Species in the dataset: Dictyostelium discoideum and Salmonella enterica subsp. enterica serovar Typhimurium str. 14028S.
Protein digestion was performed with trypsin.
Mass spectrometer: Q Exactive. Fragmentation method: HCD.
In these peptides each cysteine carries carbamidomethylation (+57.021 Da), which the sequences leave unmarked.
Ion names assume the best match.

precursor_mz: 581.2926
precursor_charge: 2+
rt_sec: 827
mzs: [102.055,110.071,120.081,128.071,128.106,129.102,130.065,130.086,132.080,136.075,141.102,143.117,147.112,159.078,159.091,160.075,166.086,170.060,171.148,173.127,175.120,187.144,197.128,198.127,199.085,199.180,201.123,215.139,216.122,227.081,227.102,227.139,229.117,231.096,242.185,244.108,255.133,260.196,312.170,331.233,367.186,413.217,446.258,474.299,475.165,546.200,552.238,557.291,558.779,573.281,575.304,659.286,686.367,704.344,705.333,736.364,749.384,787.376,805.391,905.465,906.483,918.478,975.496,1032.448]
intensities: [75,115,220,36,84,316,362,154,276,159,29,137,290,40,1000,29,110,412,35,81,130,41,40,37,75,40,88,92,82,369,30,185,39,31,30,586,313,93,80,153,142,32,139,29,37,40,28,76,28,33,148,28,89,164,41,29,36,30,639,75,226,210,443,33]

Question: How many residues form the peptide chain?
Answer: The peptide has 10 residues.

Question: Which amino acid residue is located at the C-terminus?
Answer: The residue is lysine (K).

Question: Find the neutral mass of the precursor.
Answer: Result 1160.571 Da; calc: (m/z − 1.00728) × 2.

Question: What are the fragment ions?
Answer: imm E (102.055), y1-H2O (129.102), y1-NH3 (130.086), y1 (147.112), imm W (159.091), int(IT-CO) (187.144), int(IT-H2O) (197.128), int(IT) (215.139), int(TE) (231.096), y2-H2O (242.185), b2 (244.108), y2 (260.196), y3 (331.233), y4 (446.258), int(TEED) (475.165), y5-H2O (557.291), y5 (575.304), y6 (704.344), y7-H2O (787.376), y7 (805.391), y8 (918.478), y9 (975.496)

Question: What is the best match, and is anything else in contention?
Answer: WGITEEDALK
P(correct): 0.99